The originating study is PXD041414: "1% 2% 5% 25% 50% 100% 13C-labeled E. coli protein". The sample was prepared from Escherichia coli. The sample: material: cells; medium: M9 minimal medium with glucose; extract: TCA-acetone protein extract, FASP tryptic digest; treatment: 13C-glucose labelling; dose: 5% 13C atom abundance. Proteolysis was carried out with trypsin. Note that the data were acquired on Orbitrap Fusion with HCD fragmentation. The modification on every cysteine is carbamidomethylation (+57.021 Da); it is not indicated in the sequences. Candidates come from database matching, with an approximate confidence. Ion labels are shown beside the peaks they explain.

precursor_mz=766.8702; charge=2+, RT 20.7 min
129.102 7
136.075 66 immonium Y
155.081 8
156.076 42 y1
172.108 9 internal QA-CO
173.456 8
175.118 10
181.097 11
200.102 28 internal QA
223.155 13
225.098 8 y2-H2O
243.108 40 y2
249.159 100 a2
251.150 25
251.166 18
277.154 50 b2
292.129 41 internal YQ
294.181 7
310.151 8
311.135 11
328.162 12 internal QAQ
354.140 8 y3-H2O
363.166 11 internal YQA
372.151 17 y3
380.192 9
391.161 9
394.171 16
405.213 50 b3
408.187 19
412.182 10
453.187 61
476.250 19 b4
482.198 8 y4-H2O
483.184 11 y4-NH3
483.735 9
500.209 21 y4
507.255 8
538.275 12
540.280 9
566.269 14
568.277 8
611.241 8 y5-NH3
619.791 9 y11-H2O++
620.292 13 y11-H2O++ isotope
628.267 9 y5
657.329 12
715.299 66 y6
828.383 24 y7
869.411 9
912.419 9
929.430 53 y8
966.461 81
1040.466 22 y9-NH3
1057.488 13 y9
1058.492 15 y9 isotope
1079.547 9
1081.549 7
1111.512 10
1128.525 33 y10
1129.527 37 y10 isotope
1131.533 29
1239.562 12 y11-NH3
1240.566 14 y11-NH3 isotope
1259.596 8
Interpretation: LYQAQTLSQQESH (high, 99%)
Modifications: none
Formula: C65H101N19O24
Theoretical neutral mass: 1531.7267 Da
Precursor mass error: -0.5 ppm
Source protein: Bifunctional protein TrpGD (trpGD, P00904)
Protein's organism: Escherichia coli
Observed mass: 1531.726 Da